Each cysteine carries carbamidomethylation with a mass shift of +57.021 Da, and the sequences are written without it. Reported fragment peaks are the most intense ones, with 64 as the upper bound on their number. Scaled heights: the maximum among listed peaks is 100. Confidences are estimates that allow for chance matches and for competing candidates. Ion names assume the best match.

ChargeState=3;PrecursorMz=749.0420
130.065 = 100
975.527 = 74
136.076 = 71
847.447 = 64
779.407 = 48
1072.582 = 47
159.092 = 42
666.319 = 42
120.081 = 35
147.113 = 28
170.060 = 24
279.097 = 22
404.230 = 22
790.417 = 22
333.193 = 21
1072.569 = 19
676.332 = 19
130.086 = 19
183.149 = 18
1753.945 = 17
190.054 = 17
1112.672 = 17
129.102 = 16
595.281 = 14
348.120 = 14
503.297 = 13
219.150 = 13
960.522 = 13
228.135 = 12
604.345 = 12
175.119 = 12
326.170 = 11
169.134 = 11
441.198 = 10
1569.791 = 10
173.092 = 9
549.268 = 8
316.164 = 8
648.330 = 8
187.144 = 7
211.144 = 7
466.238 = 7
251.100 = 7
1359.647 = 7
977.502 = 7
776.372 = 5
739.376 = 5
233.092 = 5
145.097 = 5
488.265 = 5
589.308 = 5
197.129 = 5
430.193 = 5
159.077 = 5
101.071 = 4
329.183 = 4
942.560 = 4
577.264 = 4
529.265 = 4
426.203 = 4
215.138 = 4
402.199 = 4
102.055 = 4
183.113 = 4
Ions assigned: y8 = 975.527, immonium Y = 136.076, y6 = 779.407, y9 = 1072.582, y5 = 666.319, immonium F = 120.081, b7 = 676.332, y4 = 595.281, a2 = 219.150, y1 = 175.119, internal-PID = 326.170, internal-PIDD = 441.198, y14 = 1569.791, a7 = 648.330, y3 = 466.238, y12 = 1359.647, y8++ = 488.265, immonium Q = 101.071, y4-H2O = 577.264, immonium E = 102.055
Rank 1: VFN[Deamidated]GSGIPIDDGPPVLAEQYR 0.80
Neutral mass: 2244.104 Da

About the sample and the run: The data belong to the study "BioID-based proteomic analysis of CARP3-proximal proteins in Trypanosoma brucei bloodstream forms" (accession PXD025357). In terms of species, the sample is from Trypanosoma brucei. Conditions of this sample: material: cells; time: bloodstream form. The sample was digested using trypsin. For these measurements the instrument was Q Exactive. Multiply charged fragments may be listed at their singly charged m/z, since the data were charge-deconvoluted.